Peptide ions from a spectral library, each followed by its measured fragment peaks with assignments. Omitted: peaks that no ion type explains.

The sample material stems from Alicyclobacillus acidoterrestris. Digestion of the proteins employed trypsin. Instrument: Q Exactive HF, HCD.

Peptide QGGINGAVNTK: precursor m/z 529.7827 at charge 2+
101.071[84] "a1", 129.102[135] "y1-H2O",
130.086[78] "y1-NH3", 147.113[141] "y1",
158.092[66] "a2", 168.076[73] "b2-H2O",
169.060[94] "b2-NH3", 186.087[139] "b2",
214.118[55] "internal VN", 216.097[62] "internal NT",
225.098[52] "b3-H2O", 226.082[86] "b3-NH3",
230.150[48] "y2-H2O", 243.109[262] "b3",
248.160[252] "y2", 285.155[55] "internal GIN",
338.182[97] "b4-H2O", 339.165[104] "b4-NH3",
342.177[47] "internal GGIN", 344.192[47] "y3-H2O",
345.176[110] "y3-NH3", 362.203[450] "y3",
452.223[52] "b5-H2O", 453.209[63] "b5-NH3",
461.272[233] "y4", 510.230[133] "b6-NH3",
520.777[999] "p-H2O++", 532.307[127] "y5",
571.320[44] "y6-H2O", 580.283[204] "b7-H2O",
589.330[693] "y6", 679.352[157] "b8-H2O",
685.360[48] "y7-H2O", 686.346[405] "y7-NH3",
703.373[876] "y7", 793.395[187] "b9-H2O",
816.459[42] "y8", 873.478[202] "y9",
930.500[235] "y10"
How sure: very strong, 99%

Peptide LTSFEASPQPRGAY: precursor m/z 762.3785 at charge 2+
120.080[266] "immonium F", 136.075[121] "immonium Y",
187.144[151] "a2", 197.128[167] "b2-H2O",
215.139[195] "b2", 284.160[202] "b3-H2O",
364.151[133] "internal SFE", 465.202[121] "internal TSFE",
563.295[249] "y5", 691.354[134] "y6",
788.406[999] "y7", 875.437[899] "y8",
946.475[885] "y9", 1075.518[514] "y10",
1222.590[171] "y11", 1309.618[437] "y12"
How sure: very strong, 99%

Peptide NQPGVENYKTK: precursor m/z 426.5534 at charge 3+
129.102[999] "y1-H2O", 130.086[324] "y1-NH3",
136.075[434] "immonium Y", 147.113[428] "y1",
226.082[328] "b2-NH3", 243.109[226] "b2",
248.160[274] "y2", 254.150[175] "internal PGV",
376.255[156] "y3", 518.276[390] "y9++",
653.361[207] "y5", 764.393[133] "y6-H2O",
782.404[332] "y6", 881.470[95] "y7",
938.493[460] "y8"
How sure: very strong, 99%